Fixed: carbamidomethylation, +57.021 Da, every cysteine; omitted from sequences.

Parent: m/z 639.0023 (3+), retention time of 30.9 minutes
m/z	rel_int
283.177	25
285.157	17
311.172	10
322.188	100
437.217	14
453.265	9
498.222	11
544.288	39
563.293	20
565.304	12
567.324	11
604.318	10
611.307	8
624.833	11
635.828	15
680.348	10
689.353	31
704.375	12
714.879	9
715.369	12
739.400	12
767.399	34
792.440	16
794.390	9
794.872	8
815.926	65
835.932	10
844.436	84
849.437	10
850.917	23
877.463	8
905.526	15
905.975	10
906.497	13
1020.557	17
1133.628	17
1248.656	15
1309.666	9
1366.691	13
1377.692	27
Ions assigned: 322.188 = y2 +FR, 437.217 = y3 +D, 565.304 = y4 +K, 792.440 = y6 +NL, 905.526 = y7 +L, 453.265 = y7²⁺, 1020.557 = y8 +D, 1133.628 = y9 +L, 567.324 = y9²⁺, 1248.656 = y10 +D, 624.833 = y10²⁺, 1377.692 = y11 +E, 689.353 = y11²⁺, 767.399 = y13²⁺ +GV, 815.926 = y14²⁺ +P, 544.288 = y14³⁺, 844.436 = y15²⁺ +G, 563.293 = y15³⁺, 285.157 = b3 +NLG, 680.348 = y11-H2O²⁺, 835.932 = y15-NH3²⁺, 311.172 = internal GPGV, 498.222 = internal PGVED, 611.307 = internal PGVEDL
Hits:
  NLGPGVEDLDLNLKDFR: 0.99
Mods: none; Intensity explained: 75%; Backbone bonds with an ion: 12 of 16; Protein match: Methionine--tRNA ligase (metG, Q1D8K2); Position in protein: 361-377; Organism: Myxococcus xanthus; Observed mass: 1913.985 Da

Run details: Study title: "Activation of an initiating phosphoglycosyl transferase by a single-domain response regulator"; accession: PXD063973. Sample organism: Myxococcus xanthus DK 1622. Proteolytic enzyme: trypsin. Fragment spectra were generated by HCD and measured on Orbitrap Exploris 480.